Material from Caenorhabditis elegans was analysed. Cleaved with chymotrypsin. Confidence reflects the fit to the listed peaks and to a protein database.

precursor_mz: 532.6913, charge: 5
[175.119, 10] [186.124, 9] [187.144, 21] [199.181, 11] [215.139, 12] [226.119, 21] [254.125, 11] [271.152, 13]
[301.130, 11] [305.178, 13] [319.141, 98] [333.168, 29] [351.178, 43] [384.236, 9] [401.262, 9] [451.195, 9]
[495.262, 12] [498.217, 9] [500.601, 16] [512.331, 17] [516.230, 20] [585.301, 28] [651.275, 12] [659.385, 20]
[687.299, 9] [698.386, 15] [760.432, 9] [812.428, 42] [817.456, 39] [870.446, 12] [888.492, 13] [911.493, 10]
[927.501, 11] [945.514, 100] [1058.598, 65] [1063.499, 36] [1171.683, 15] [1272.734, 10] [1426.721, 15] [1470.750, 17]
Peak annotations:
175.119  y1 +R
659.385  y5
760.432  y6 +T
817.456  y7 +G
888.492  y8 +A
945.514  y9 +G
1058.598  y10 +I
1171.683  y11 +I
1272.734  y12 +T
271.152  b2 +NR
384.236  b3 +L
512.331  b4 +K
870.446  b7 +NED
927.501  y9-H2O
254.125  b2-NH3
305.178  b5-NH3^2+
1470.750  b12-H2O
187.144  internal-TI-CO
215.139  internal-TI
Best match: NRLKNEDFQNKTIIGAGTKEQVR
P(correct): 0.99
Formula: C113H191N37O37
Bonds covered: 13 of 22
Protein match: Probable U3 small nucleolar RNA-associated protein 11 (C16C10.2, Q09462)
Taxon: Caenorhabditis elegans
Precursor neutral mass: 2658.420 Da